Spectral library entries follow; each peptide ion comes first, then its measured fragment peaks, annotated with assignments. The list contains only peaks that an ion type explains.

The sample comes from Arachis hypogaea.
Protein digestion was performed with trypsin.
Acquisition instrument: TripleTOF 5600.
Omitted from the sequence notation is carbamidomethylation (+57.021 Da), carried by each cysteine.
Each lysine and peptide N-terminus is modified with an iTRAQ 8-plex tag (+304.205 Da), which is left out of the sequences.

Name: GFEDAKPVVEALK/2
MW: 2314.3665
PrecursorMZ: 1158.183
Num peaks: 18
305.21 36 tag ion
362.23 28 b1
451.31 100 y1
481.31 22 a2
564.40 38 y2
635.43 54 y3
638.34 17 b3
753.37 100 b4
764.48 22 y4
824.41 16 b5
863.55 27 y5
876.50 18 b11²⁺
933.03 24 b12²⁺
1059.67 60 y7
1149.17 33 prec-H2O²⁺
1256.71 69 b6
1452.81 23 b8
1563.00 20 y9
ID confidence: firm, 99%